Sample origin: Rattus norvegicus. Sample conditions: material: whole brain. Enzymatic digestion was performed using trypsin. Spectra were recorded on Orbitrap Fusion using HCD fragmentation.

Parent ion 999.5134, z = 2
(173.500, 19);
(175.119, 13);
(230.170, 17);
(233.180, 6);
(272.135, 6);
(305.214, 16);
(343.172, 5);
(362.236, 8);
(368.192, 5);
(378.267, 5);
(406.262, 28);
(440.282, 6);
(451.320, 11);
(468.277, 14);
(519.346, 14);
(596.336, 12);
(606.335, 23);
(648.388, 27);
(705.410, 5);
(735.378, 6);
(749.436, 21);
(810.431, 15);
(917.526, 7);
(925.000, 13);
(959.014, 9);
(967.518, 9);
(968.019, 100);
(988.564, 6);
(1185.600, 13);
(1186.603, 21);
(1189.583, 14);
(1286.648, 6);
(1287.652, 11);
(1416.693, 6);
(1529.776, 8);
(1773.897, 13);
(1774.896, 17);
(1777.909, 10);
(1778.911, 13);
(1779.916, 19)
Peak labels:
| m/z | ion |
|---|---|
| 175.119 | y1 |
| 606.335 | y5 |
| 735.378 | y6 |
| 406.262 | b1 |
| 519.346 | b2 |
| 648.388 | b3 |
| 749.436 | b4 |
| 917.526 | b6 |
| 988.564 | b7 |
| 272.135 | y2-NH3 |
| 1185.600 | y11-CH4SO |
| 1286.648 | y12-CH4SO |
| 378.267 | a1 |
| 967.518 | prec-CH4SO++ |
| 368.192 | internal PAAQ |
| 305.214 | whole tag |
First choice: (+304.21)-TLETPAAQM(+15.99)EGFLNR
Reliability: 99%
Molecular formula: C80[13C]7H141N21[15N]2O28S
Calculated monoisotopic mass: 1997.0213 Da
Share of listed intensity explained: 36%
Source protein: Spectrin beta chain (Sptbn1, A6JQC5)
Position in protein: 2191-2205
Protein's organism: Rattus norvegicus